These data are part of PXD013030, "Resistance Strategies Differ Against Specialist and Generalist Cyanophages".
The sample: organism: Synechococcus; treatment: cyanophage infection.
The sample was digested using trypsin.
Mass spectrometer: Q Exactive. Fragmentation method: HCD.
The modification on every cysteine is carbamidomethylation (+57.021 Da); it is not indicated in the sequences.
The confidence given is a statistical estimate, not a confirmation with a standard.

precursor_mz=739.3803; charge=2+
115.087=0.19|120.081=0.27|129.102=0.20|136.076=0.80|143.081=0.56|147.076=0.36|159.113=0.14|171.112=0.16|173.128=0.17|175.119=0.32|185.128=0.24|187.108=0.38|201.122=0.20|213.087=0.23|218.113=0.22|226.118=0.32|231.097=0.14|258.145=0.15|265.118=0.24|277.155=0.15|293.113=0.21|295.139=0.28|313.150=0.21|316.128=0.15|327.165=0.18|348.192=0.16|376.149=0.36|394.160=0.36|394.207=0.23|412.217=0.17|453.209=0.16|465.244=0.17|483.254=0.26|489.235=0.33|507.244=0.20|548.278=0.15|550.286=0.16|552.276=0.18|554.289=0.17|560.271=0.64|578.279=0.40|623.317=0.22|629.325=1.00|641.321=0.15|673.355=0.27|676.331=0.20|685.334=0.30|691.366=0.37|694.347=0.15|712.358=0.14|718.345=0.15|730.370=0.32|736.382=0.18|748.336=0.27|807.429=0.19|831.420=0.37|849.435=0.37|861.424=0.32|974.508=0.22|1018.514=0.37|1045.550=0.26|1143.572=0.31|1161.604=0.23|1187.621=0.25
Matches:
- ETYLALGTPGASVAAG	high
PTMs: none | Bond coverage: 9 of 15 | Measured neutral mass: 1476.746 Da | Termini: one end was not made by the enzyme | Order not fixed by the main ion series: E1-T2, P9-V13, A15-G16
Marked peaks: 115.087 [internal AA-CO] | 136.076 [imm(Y)] | 143.081 [internal AA] | 147.076 [y2] | 159.113 [internal SV-CO] | 171.112 [internal LG] | 185.128 [internal LA] | 187.108 [internal SV] | 213.087 [b2-H2O] | 218.113 [y3] | 226.118 [internal PGA] | 231.097 [b2] | 258.145 [internal ASV] | 265.118 [internal TY] | 277.155 [internal YL] | 313.150 [internal GTPG] | 327.165 [internal TPGA] | 348.192 [internal YLA] | 376.149 [b3-H2O] | 394.160 [b3] | 412.217 [internal PGASV] | 483.254 [internal PGASVA] | 489.235 [b4-H2O] | 507.244 [b4] | 550.286 [a5] | 560.271 [b5-H2O] | 578.279 [b5] | 629.325 [y8] | 673.355 [b6-H2O] | 691.366 [b6] | 712.358 [y9-H2O] | 730.370 [y9] | 831.420 [b8-H2O] | 849.435 [b8] | 1143.572 [b12-H2O]